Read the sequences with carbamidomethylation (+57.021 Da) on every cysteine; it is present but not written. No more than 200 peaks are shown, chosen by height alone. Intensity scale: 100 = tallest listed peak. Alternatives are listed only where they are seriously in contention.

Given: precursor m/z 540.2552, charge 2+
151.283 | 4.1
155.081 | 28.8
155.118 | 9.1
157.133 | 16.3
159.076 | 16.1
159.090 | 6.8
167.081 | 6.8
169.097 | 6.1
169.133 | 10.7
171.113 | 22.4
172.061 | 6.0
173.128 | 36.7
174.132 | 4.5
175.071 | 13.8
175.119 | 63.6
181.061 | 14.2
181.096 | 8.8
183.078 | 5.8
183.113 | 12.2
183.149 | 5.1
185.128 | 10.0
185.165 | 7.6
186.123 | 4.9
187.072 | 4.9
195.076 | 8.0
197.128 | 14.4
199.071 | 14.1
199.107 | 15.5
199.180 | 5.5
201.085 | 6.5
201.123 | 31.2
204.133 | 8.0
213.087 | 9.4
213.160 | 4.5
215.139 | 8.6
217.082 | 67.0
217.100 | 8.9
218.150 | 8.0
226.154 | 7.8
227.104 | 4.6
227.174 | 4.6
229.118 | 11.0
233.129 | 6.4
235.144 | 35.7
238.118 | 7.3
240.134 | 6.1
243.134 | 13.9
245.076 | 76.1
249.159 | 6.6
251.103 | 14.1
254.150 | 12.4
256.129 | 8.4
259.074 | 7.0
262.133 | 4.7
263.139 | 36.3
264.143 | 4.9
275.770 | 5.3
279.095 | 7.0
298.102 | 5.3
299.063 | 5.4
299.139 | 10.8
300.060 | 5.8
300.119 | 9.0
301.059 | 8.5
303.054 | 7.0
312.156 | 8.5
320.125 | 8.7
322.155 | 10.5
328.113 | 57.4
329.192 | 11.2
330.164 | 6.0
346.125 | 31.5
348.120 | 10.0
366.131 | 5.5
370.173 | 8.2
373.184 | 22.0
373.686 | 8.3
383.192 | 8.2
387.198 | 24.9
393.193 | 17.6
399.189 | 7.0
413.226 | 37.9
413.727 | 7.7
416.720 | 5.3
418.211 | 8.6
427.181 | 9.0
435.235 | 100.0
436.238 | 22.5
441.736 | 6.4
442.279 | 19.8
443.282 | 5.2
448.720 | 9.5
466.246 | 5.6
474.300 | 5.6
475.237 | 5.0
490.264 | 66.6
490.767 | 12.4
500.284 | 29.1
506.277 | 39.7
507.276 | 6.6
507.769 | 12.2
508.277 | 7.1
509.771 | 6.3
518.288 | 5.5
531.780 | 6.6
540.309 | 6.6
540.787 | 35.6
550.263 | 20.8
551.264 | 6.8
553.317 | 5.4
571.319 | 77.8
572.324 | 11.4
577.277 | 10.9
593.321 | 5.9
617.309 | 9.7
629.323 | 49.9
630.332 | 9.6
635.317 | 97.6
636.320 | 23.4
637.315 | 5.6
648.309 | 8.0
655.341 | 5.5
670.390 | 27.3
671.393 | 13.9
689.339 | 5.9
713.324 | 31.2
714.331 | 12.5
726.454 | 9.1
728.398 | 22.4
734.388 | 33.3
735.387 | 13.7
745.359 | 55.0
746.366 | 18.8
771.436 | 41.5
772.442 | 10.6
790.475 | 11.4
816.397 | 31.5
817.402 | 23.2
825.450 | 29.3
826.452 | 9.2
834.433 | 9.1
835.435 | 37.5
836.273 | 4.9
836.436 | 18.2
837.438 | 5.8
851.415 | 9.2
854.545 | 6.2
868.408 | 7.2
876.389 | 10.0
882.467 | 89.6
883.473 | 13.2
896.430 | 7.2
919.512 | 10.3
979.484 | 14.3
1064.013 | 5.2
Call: DETVELAM(ox)R (0.99)
Elemental formula: C43H74N12O18S | Backbone bonds with an ion: 7 of 8 | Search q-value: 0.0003 | Protein match: Large ribosomal subunit protein uL1 (rplA, O67759) | Protein positions: 42-50 | Measured neutral mass: 1078.496 Da | Order not shown by the fragments: D1-E2
Ions assigned: 175.119 y1, 217.082 a2, 245.076 b2, 312.156 int. ETV-H2O, 322.155 y2, 328.113 b3-H2O, 329.192 y3-CH4SO, 330.164 int. ETV, 346.125 b3, 393.193 y3, 427.181 b4-H2O, 442.279 y4-CH4SO, 443.282 y4-CH4SO M+1, 506.277 y4, 507.276 y4 M+1, 571.319 y5-CH4SO, 572.324 y5-CH4SO M+1, 617.309 y5-H2O, 635.317 y5, 636.320 y5 M+1, 670.390 y6-CH4SO, 671.393 y6-CH4SO M+1, 734.388 y6, 735.387 y6 M+1, 771.436 y7-CH4SO, 772.442 y7-CH4SO M+1, 835.435 y7, 836.436 y7 M+1, 837.438 y7 M+2

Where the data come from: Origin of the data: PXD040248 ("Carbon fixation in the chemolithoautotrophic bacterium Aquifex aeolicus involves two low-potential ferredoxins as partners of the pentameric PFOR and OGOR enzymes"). Species of origin: Aquifex aeolicus. Conditions of this sample: strain: VF5; material: cells; medium: SME mineral medium with thiosulfate under H2/CO2; time: late exponential phase; extract: total protein extract (5% SDS), S-Trap digestion. Digest: trypsin. Mass spectrometer: Q Exactive. Fragmentation method: HCD.